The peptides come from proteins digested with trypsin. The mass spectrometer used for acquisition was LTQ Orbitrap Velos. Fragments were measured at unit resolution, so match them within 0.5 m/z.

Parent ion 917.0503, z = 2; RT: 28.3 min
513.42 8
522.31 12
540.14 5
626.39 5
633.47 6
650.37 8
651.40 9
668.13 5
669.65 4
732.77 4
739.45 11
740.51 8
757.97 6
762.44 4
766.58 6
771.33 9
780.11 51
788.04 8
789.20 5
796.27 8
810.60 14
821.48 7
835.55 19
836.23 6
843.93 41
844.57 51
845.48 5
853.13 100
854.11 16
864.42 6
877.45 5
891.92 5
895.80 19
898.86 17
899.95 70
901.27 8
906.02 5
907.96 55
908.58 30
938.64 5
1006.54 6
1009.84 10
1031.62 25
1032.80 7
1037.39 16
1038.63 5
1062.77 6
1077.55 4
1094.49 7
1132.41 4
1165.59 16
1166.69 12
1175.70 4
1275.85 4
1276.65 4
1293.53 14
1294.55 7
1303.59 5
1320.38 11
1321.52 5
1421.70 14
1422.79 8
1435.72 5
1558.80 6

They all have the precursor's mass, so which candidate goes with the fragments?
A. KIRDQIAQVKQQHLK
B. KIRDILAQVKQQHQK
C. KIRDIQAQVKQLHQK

Choice B, KIRDILAQVKQQHQK. Count the b and y ions that match: 7 for A, 20 for B and 11 for C.

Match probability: 0.99
Ions assigned: 540.14 (y4) | 668.13 (y5) | 796.27 (y6) | 1094.49 (y9) | 1435.72 (y12) | 853.13 (y14++) | 626.39 (b5) | 739.45 (b6) | 810.60 (b7) | 1037.39 (b9) | 1165.59 (b10) | 1293.53 (b11) | 1421.70 (b12) | 1558.80 (b13) | 780.11 (b13++) | 877.45 (y7-H2O) | 1006.54 (y8-NH3) | 1077.55 (y9-NH3) | 1303.59 (y11-NH3) | 1275.85 (b11-H2O) | 1276.65 (b11-NH3) | 843.93 (b14++ or y14-H2O++) | 907.96 (precursor-H2O++) | 1166.69 (b10 M+1) | 1294.55 (b11 M+1) | 1422.79 (b12 M+1)